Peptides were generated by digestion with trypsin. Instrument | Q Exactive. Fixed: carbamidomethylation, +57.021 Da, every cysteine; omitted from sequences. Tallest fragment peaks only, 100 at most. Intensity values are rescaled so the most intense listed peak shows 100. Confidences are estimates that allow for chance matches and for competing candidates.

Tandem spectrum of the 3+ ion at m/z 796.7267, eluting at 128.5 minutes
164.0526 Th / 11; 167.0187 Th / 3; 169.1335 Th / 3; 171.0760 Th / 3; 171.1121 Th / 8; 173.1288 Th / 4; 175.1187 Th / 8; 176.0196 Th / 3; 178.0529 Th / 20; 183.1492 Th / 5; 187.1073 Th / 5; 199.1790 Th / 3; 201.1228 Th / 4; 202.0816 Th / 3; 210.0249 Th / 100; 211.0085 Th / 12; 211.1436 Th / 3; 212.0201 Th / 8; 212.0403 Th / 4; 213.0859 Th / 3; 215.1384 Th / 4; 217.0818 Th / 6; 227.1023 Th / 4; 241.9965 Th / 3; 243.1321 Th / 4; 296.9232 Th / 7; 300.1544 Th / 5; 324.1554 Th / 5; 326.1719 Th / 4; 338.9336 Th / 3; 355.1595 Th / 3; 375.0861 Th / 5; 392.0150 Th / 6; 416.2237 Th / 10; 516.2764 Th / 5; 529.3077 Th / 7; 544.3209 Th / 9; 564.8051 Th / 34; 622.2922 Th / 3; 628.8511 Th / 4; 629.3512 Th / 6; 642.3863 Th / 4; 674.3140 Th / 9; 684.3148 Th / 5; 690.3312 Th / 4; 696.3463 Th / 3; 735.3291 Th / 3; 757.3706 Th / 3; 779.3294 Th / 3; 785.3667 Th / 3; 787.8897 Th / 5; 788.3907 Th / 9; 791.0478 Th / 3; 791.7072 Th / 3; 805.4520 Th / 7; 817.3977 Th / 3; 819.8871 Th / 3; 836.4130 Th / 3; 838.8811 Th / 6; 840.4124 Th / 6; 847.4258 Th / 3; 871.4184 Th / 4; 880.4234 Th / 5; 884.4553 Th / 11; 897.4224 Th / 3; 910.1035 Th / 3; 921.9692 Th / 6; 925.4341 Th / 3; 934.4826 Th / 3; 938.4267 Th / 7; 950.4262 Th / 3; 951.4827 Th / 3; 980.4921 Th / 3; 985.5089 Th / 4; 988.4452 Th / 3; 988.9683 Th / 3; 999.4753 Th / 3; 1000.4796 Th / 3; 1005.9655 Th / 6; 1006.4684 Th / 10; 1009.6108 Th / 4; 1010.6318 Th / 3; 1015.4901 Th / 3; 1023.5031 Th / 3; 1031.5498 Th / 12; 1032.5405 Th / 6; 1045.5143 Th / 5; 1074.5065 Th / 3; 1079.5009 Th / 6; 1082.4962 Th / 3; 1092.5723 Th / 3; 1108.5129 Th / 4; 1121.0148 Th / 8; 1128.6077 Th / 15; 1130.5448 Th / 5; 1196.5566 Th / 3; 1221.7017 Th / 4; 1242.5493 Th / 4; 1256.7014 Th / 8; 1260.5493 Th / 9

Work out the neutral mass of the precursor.
Evaluating 3 × (m/z − 1.00728) gives 2387.158 Da.

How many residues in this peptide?
A total of 21 residues.

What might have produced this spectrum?
KGLEMDPIDCTPPEYILPGSR [very strong]

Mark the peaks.
175.12 (y1) | 416.22 (y4) | 529.31 (y5) | 642.39 (y6) | 805.45 (y7) | 934.48 (y8) | 1031.55 (y9) | 516.28 (y9 2+) | 1128.61 (y10) | 564.81 (y10 2+) | 1130.54 (y20 2+) | 674.31 (b6) | 884.46 (b8) | 999.48 (b9) | 1260.55 (b11) | 1242.55 (b11-H2O) | 791.05 (prec-NH3 3+) | 300.15 (int GLE) | 324.16 (int PPE) | 326.17 (int DPI) | 1000.48 (b9 isotope)